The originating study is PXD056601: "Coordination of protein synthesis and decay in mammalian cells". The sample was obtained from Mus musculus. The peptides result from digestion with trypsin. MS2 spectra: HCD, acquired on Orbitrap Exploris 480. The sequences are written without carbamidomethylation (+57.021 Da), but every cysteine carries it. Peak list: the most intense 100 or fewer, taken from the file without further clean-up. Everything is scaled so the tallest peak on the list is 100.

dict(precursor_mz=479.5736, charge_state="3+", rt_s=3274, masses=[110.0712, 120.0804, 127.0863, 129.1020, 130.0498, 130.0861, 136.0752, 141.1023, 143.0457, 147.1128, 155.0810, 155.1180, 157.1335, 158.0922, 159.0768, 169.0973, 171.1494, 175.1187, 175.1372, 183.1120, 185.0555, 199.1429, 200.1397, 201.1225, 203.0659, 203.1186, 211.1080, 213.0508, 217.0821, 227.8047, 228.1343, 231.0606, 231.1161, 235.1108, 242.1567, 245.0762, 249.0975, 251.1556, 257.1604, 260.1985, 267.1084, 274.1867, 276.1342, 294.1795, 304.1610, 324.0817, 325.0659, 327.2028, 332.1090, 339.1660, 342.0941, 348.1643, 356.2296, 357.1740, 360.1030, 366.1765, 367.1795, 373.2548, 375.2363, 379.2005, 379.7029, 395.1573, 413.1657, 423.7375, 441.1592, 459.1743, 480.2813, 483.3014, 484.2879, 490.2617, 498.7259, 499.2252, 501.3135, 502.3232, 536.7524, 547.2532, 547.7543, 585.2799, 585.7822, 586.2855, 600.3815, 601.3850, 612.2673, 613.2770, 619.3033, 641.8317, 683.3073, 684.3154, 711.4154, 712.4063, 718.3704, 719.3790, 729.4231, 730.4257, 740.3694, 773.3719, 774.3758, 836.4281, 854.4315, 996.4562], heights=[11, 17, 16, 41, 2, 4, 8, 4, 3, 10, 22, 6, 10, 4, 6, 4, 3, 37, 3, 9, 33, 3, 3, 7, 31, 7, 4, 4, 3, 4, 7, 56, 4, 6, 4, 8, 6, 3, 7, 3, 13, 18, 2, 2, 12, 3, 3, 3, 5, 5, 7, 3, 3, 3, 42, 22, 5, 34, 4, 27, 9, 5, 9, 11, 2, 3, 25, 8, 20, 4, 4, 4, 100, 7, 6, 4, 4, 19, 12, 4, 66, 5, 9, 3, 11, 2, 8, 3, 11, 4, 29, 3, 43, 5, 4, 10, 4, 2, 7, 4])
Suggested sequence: GPLPAEDPAREER
Est. probability: 90%
Close rivals: none close
Modifications: none
Molecular formula: C60H97N19O22
Bond coverage: 6 of 12
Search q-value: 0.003
Precursor neutral mass: 1435.699 Da
Residues the ladder does not order: G1-P2, A5-D7, P8-E11
Annotation: 175.1187: y(1), 379.2005: y(6) 2+, 155.0810: b(2), 585.2799: y(10) 2+, 127.0863: a(2), 304.1610: y(2), 585.7822: y(10) 2+ isotope, 379.7029: y(6) 2+ isotope, 536.7524: y(9) 2+, 158.0922: y(1)-NH3, 740.3694: y(6)-NH3, 586.2855: y(10) 2+ 2nd isotope
Further peaks fit a co-eluting peptide: DDEVQVVR/2 at m/z 480.24, with 231.0606: b(2), 274.1867: y(2), 360.1030: b(3), 373.2548: y(3), 459.1743: b(4), 501.3135: y(4), 600.3815: y(5), 729.4231: y(6)